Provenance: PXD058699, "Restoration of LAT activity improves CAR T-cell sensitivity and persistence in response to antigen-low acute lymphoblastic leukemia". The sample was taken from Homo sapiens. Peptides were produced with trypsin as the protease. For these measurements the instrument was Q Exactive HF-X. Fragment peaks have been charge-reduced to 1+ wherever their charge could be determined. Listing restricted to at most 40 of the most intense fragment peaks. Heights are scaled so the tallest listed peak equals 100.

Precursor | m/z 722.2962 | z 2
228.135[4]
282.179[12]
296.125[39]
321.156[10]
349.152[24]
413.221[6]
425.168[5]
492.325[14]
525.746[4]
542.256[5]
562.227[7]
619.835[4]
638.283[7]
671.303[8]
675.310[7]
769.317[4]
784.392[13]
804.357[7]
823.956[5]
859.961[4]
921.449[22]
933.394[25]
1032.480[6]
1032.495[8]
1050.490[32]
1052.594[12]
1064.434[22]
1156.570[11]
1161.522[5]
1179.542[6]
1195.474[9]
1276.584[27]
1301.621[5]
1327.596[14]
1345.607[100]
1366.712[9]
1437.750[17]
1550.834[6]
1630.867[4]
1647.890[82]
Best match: S[Phospho]PEEHLEEMMK[Label:2H(4)] (0.99)
Formula: C56H87[2H]4N14O24PS2 | Cleavages seen: 9 of 10 | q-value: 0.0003 | Protein match: Tyrosine-protein kinase BAZ1B (BAZ1B, Q9UIG0) | Species: Homo sapiens | Observed mass: 1442.578 Da | Residues the ladder does not order: M10-K11
Assigned peaks:
y2 282.18
y3 413.22
y4 542.26
y5 671.30
y6 784.39
y7 921.45
y8 1050.49
y8^2 525.75
y9 1179.54
y10 1276.58
y8-18 1032.48
y9-18 1161.52
b3-98 296.13
b4-98 425.17
b5-98 562.23
b6-98 675.31
b7-98 804.36
b8-98 933.39
b9-98 1064.43
b10-98 1195.47